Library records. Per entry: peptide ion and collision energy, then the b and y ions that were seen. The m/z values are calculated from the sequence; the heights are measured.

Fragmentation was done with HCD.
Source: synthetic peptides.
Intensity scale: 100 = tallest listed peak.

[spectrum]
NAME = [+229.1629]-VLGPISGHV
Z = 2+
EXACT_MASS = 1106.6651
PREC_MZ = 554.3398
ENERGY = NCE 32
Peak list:
mz:255.145 ab:55 (y2)
mz:312.167 ab:21 (y3)
mz:329.239 ab:20 (b1)
mz:399.199 ab:28 (y4)
mz:442.323 ab:17 (b2)
mz:495.800 ab:80 (b8++)
mz:499.344 ab:30 (b3)
mz:596.397 ab:4 (b4)
mz:609.336 ab:4 (y6)
mz:666.357 ab:6 (y7)
mz:709.481 ab:36 (b5)
mz:779.441 ab:7 (y8)
mz:796.513 ab:29 (b6)
mz:853.534 ab:100 (b7)

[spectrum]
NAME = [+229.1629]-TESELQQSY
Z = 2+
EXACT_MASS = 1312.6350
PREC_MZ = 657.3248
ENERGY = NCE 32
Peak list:
mz:182.081 ab:18 (y1)
mz:269.113 ab:15 (y2)
mz:331.218 ab:3 (b1)
mz:397.172 ab:2 (y3)
mz:460.260 ab:8 (b2)
mz:525.230 ab:1 (y4)
mz:547.292 ab:8 (b3)
mz:676.335 ab:100 (b4)
mz:789.419 ab:74 (b5)
mz:917.478 ab:54 (b6)
mz:1045.536 ab:15 (b7)
mz:1132.568 ab:1 (b8)

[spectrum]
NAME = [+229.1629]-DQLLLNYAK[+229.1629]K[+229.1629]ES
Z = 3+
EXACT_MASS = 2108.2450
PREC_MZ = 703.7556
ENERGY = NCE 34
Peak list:
mz:345.197 ab:100 (b1)
mz:473.256 ab:70 (b2)
mz:475.308 ab:10 (y4++)
mz:510.826 ab:30 (y5++)
mz:586.340 ab:80 (b3)
mz:592.350 ab:60 (y3)
mz:649.379 ab:30 (y7++)
mz:699.424 ab:80 (b4)
mz:705.922 ab:50 (y8++)
mz:759.458 ab:20 (b9++)
mz:762.464 ab:30 (y9++)
mz:812.508 ab:30 (b5)
mz:819.006 ab:20 (y10++)
mz:883.035 ab:30 (y11++)
mz:926.551 ab:30 (b6)
mz:949.608 ab:10 (y4)
mz:1020.645 ab:10 (y5)
mz:1297.752 ab:10 (y7)